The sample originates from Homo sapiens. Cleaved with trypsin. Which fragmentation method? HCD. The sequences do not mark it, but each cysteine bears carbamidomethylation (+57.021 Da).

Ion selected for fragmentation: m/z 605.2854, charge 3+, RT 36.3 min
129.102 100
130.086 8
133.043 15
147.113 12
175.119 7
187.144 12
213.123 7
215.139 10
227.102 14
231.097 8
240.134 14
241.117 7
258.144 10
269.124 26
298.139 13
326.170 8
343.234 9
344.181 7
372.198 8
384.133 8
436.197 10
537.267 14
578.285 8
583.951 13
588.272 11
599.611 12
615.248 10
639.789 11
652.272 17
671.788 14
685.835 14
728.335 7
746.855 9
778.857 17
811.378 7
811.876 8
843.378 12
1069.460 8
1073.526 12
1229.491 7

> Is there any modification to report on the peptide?
Yes, report oxidation on M13.

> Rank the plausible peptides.
KETILCSSDKTDM(ox)NR
Confidence: very high, 99%

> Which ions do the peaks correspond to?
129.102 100 none
130.086 8 none
133.043 15 immonium C(cam)
147.113 12 none
175.119 7 y1
187.144 12 none
213.123 7 none
215.139 10 none
227.102 14 none
231.097 8 none
240.134 14 b2-H2O
241.117 7 b2-NH3
258.144 10 b2
269.124 26 none
298.139 13 none
326.170 8 int. ETI-H2O
343.234 9 none
344.181 7 int. ETI
372.198 8 y3-CH4SO
384.133 8 none
436.197 10 y3
537.267 14 none
578.285 8 none
583.951 13 precursor-CH4SO^3
588.272 11 y5-CH4SO
599.611 12 precursor-NH3^3
615.248 10 y10^2
639.789 11 y11-CH4SO^2
652.272 17 y5
671.788 14 y11^2
685.835 14 none
728.335 7 y12^2
746.855 9 y13-CH4SO^2
778.857 17 y13^2
811.378 7 y14-CH4SO^2
811.876 8 y14-CH4SO^2 13C
843.378 12 y14^2
1069.460 8 y9
1073.526 12 none
1229.491 7 y10